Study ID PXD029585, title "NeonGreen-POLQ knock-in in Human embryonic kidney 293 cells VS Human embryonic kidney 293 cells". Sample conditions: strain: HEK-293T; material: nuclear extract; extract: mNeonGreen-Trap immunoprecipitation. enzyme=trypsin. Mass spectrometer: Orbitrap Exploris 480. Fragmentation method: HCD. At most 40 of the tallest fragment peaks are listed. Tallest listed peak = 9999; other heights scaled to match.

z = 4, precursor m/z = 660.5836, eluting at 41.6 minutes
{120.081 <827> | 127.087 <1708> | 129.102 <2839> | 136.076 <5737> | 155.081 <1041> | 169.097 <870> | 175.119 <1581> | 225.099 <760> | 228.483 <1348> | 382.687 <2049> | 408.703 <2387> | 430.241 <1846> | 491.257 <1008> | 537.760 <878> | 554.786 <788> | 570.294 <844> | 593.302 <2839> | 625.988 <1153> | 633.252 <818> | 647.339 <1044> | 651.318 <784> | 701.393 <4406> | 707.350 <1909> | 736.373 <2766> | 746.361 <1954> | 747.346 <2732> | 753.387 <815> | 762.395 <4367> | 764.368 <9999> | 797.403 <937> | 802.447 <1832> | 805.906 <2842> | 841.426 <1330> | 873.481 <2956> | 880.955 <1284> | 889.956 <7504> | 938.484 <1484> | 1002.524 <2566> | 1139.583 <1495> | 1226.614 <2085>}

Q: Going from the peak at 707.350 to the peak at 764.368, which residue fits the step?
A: Difference 57.018, in line with glycine (G) (residue mass 57.021).

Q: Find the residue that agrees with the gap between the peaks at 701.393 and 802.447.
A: The peaks are 101.054 apart, matching threonine (T) with residue mass 101.048.

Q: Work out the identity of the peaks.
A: 175.119 y1+ | 491.257 y4+ | 701.393 y6+ | 802.447 y7+ | 873.481 y8+ | 1002.524 y9+ | 1139.583 y10+ | 570.294 y10++ | 1226.614 y11+ | 762.395 y14++ | 805.906 y15++ | 841.426 y16++ | 889.956 y17++ | 938.484 y18++ | 625.988 y18+++ | 430.241 b4+ | 593.302 b5+ | 707.350 b6+ | 764.368 b7+ | 382.687 b7++ | 753.387 y14-H2O++ | 797.403 y15-NH3++ | 880.955 y17-H2O++ | 746.361 b7-H2O+ | 747.346 b7-NH3+ | 736.373 a7+ | 127.087 internal GP-CO | 155.081 internal GP | 169.097 internal PA | 225.099 internal SH | 136.076 imm Y

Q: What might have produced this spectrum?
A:
#1 RTATYNGPPASPSLSHEATPLSQTR (99%)

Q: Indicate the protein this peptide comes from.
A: MAP/microtubule affinity-regulating kinase 3 (MARK3, P27448), residues 573 to 597.

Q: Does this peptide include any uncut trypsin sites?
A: Yes, 1; the enzyme did not cut after R1.